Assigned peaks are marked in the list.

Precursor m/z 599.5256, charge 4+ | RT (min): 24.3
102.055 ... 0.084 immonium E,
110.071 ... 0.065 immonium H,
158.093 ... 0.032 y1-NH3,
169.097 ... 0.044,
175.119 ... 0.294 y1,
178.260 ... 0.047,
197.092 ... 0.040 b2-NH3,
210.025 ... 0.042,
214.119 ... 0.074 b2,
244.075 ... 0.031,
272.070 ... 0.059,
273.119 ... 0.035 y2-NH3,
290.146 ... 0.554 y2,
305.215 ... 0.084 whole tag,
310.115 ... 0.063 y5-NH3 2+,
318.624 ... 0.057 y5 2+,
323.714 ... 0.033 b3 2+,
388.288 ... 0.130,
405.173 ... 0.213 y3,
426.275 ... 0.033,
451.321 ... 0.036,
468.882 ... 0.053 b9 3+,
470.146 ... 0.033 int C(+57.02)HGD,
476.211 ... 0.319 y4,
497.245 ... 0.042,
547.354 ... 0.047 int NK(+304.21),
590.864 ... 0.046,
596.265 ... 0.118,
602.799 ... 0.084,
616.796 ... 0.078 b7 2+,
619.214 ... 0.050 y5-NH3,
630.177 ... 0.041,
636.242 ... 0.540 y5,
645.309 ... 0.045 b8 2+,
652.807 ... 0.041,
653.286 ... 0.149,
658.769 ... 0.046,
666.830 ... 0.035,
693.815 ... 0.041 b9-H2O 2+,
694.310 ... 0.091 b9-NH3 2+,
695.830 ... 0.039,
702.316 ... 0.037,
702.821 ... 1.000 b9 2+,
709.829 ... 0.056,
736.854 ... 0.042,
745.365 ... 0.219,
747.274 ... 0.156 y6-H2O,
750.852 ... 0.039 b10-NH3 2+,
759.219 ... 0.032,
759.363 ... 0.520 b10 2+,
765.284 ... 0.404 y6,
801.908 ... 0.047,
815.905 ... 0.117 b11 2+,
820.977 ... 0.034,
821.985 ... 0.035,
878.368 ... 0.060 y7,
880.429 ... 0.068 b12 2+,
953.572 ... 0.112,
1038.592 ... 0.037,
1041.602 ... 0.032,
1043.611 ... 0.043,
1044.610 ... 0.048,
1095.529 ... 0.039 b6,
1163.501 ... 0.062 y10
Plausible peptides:
1. VNK(+304.21)EC(+57.02)C(+57.02)HGDLLEC(+57.02)ADDR (99%)
Formula: C89[13C]7H156N28[15N]2O35S3
Theoretical neutral mass: 2394.0687 Da
Mass error: +1.9 ppm
Matched intensity: 75%
Bonds covered: 13 of 16
Measured neutral mass: 2394.073 Da
Stretches of unproven order: V1-N2, E4-C6

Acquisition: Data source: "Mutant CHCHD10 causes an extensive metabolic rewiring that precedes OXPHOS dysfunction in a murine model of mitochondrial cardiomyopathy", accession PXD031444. The sample material stems from Mus musculus. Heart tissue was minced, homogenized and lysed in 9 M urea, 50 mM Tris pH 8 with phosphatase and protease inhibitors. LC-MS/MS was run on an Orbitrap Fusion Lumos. Conditions of this sample: material: heart. Digested with trypsin. The instrument was Orbitrap Fusion Lumos, and the fragmentation method was HCD.